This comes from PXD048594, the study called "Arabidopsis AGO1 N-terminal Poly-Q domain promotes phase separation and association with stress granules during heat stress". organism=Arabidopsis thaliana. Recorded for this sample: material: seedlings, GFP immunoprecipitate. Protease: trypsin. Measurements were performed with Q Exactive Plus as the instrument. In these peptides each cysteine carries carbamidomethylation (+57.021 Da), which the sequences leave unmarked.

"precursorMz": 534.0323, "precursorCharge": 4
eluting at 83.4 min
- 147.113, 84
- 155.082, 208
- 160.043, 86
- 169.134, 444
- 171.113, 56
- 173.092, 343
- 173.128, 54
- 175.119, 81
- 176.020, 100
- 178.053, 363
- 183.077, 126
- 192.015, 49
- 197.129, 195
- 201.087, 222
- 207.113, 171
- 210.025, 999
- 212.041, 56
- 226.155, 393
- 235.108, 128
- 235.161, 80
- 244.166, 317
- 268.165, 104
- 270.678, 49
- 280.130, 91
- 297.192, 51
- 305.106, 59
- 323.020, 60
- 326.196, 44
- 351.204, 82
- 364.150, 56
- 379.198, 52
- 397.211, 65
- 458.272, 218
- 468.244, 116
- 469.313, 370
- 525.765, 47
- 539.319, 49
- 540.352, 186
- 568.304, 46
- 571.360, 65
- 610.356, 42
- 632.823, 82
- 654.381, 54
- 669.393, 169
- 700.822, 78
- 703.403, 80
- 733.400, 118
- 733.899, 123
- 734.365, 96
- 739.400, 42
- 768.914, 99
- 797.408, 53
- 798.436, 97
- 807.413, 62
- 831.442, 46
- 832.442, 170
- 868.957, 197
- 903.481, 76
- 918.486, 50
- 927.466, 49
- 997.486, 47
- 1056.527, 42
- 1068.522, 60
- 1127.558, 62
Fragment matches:
mz,ion
147.113,y1 +K
244.166,y2 +P
469.313,y4 +PK
235.161,y4(2+)
540.352,y5 +A
270.678,y5(2+)
669.393,y6 +E
798.436,y7 +E
927.466,y8 +E
1056.527,y9 +E
1127.558,y10 +A
733.400,y13(2+) +PKL
768.914,y14(2+) +A
868.957,y16(2+) +AE
918.486,y17(2+) +V
201.087,b2 +EA
397.211,b4 +PV
468.244,b5 +A
226.155,y2-18
326.196,y6-18(2+)
183.077,b2-18
280.130,b3-18
379.198,b4-18
173.092,a2
268.165,internal-APV
297.192,internal-APK
539.319,internal-PKLAE
733.899,y13(2+) M+1
Rank 1: EAPVAEAPKLAEEEEAPKPK (99%)
Modified residues: none
Molecular formula: C94H153N23O33
Precursor mass error: -0.0 ppm
Share of listed intensity explained: 45%
Bonds covered: 15 of 19
Protein's organism: Arabidopsis thaliana
Order taken from the database: E1-A2, P8-L10, P17-K18